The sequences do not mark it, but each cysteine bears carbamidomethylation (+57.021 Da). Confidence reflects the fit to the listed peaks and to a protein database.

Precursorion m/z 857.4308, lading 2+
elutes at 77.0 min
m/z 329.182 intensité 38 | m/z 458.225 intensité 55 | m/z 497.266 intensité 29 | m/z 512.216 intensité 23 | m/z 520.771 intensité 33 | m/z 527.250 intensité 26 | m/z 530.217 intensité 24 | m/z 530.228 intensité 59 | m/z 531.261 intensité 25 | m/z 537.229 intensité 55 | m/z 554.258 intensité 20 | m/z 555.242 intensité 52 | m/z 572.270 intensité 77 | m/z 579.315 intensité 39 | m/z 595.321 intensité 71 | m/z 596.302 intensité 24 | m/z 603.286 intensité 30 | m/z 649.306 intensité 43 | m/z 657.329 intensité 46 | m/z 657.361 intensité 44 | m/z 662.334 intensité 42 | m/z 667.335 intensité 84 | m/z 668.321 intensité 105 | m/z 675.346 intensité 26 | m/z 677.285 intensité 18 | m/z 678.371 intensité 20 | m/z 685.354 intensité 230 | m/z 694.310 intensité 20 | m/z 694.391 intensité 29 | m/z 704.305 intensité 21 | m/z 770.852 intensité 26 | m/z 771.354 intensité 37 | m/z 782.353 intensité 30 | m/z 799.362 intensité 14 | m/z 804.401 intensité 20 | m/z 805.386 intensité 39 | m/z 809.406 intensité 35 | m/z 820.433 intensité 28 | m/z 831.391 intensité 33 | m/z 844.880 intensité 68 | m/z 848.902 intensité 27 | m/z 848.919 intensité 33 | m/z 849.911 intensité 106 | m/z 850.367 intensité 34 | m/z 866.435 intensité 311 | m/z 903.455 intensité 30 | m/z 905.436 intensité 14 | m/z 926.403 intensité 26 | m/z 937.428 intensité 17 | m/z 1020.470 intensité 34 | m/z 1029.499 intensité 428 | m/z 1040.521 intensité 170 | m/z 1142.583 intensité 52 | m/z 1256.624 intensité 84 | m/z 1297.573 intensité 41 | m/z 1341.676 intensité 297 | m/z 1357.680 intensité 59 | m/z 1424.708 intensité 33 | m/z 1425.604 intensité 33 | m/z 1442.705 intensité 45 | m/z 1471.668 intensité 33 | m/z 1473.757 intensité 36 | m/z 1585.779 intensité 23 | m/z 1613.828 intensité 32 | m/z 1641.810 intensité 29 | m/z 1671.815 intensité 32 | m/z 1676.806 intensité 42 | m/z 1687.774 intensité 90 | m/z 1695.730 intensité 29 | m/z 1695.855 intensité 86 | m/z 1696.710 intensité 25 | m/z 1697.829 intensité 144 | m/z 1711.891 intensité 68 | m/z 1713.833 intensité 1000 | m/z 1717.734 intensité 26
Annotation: {"int(ITN)": 329.182, "b5": 458.225, "b6-18": 554.258, "b6-17": 555.242, "b6": 572.270, "y5": 595.321, "a7": 657.361, "b7-18": 667.335, "b7-17": 668.321, "b7": 685.354, "y6": 694.391, "y7": 809.406, "b8-17": 831.391, "precursor-17^2": 848.919, "y8": 866.435, "b9": 905.436, "b10": 1020.470, "y9": 1029.499, "y10": 1142.583, "y11": 1256.624, "y12": 1357.680, "y14": 1585.779}
Likeliest peptide: AGDITNLYGDVYSLGR (very high)
Formula: C75H116N20O26
Precursor mass error: +5.9 ppm
Share of listed intensity explained: 36%
Bond coverage: 9 of 15
Precursor neutral mass: 1712.847 Da
Order not fixed by the main ion series: A1-G2, D3-I4, Y12-R16

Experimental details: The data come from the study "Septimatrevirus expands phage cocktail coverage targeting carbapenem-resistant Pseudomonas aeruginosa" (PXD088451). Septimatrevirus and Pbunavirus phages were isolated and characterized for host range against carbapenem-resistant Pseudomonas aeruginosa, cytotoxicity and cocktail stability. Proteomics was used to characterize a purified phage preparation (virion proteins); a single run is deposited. Enzyme: trypsin. The instrument in this experiment was timsTOF HT.